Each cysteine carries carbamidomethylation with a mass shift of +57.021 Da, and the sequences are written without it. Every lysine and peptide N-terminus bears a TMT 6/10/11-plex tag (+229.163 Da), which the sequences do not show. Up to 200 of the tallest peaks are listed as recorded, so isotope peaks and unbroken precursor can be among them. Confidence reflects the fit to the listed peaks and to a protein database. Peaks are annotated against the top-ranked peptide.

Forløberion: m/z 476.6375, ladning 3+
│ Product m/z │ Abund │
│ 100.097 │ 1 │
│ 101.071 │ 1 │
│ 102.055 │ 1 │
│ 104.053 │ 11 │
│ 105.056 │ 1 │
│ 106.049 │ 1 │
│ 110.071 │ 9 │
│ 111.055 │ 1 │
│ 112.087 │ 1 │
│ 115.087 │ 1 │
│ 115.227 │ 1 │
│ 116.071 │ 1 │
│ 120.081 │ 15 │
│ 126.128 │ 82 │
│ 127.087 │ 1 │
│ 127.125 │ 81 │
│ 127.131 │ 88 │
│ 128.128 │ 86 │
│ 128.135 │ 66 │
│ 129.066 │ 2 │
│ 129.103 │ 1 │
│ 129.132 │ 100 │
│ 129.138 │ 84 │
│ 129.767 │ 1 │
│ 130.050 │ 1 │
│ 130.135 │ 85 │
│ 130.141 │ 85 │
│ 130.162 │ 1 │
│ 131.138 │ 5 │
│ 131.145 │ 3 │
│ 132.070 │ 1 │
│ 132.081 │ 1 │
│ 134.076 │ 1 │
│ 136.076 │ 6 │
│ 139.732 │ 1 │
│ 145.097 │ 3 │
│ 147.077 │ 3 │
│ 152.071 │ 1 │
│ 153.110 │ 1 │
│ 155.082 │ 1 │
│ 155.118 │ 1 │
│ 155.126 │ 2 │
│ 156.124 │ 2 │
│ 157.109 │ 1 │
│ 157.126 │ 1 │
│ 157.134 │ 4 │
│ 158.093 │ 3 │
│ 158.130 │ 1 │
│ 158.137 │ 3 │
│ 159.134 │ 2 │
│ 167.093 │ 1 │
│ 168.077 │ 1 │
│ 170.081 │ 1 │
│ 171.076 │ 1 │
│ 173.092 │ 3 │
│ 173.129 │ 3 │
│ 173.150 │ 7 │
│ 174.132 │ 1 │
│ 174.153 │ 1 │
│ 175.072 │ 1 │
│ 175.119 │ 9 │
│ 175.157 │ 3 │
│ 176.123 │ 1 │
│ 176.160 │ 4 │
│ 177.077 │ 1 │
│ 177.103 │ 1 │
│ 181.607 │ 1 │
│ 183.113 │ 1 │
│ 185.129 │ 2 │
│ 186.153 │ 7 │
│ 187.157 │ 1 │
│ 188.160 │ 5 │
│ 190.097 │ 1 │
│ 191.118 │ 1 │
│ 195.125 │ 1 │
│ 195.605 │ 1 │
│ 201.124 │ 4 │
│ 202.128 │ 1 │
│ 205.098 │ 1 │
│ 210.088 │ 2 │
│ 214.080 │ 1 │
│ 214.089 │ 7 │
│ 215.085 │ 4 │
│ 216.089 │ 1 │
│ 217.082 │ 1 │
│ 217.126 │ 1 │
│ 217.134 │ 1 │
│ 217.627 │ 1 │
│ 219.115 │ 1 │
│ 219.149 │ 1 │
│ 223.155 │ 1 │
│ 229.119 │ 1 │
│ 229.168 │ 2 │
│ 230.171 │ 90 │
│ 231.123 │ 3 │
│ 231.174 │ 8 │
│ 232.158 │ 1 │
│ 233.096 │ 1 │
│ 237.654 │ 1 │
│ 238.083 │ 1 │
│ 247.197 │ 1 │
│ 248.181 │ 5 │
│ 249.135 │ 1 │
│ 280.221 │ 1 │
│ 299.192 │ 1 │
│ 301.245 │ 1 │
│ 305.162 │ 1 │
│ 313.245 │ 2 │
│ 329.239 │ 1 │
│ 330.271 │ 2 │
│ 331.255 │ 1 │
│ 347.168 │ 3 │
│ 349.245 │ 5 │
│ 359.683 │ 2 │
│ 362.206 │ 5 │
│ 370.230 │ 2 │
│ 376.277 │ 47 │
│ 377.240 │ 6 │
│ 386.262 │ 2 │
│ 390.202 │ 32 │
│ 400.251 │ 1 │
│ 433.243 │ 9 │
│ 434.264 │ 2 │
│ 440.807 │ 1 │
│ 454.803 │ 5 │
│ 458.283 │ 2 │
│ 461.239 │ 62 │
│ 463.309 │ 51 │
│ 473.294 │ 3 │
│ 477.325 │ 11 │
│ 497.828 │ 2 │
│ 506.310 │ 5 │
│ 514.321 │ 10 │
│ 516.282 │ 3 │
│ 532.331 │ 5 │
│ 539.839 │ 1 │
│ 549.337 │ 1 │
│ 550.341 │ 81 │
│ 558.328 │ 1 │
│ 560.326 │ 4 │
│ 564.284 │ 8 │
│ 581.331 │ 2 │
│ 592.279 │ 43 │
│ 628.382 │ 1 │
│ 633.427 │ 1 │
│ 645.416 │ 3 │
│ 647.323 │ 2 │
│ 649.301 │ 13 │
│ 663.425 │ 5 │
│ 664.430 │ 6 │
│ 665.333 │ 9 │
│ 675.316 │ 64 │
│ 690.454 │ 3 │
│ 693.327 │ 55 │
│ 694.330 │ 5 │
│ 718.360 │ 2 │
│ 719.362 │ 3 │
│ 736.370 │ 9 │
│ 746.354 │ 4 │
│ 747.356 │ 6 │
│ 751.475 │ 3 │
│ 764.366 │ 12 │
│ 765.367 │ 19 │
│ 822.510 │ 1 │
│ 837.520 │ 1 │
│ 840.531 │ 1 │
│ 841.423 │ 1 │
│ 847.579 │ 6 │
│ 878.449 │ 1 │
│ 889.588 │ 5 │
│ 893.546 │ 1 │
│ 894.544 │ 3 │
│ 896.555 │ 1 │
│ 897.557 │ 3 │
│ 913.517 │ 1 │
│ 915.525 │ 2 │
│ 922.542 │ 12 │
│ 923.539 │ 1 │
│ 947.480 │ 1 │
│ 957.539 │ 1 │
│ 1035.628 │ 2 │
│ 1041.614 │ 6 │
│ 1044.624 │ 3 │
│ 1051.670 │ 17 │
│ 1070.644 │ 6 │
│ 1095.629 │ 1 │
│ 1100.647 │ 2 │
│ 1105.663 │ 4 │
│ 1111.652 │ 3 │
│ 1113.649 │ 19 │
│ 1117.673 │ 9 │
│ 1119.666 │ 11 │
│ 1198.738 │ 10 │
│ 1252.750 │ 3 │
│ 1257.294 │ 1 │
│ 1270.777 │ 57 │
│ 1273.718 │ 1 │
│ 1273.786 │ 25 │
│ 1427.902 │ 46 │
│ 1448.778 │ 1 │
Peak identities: y(1) +K 376.277; y(4) +GGK 847.579; y(5)^2 +F 497.828; y(6) +G 1051.670; b(1) +F 377.240; b(2) +G 434.264; b(3) +F 581.331; a(1) 349.245; p 1427.902; immonium F 120.081; cleaved tag 230.171; tag reporter 126.128; tag reporter 127.125; tag reporter 127.131; tag reporter 128.128; tag reporter 128.135; tag reporter 129.132; tag reporter 129.138; tag reporter 130.135; tag reporter 130.141; tag reporter 131.138; tag reporter 131.145; cleaved tag isotope 231.174
Assignment: FGFGGKK (confidence 0.85)
Mods: only the fixed ones | Formula: C60[13C]12H113N12[15N]3O14 | Mass error: +0.1 ppm | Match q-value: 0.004 | Protein match: Probable rRNA-processing protein EBP2 (EBNA1BP2, Q99848) | Protein positions: 248-254

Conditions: Sample species: Homo sapiens. Sample conditions: strain: iPSC line with NKX2-1 GFP and SFTPC tdTomato reporters; material: iPSC-derived alveolar epithelial type 2 cells; genotype: doxycycline-inducible KRAS G12D in AAVS1; extract: whole proteome; tmt mix: doxycycline vs vehicle. Digestion of the proteins employed trypsin. These spectra were measured on Q Exactive HF-X. Charge deconvolution was applied to those fragments whose charge was readable.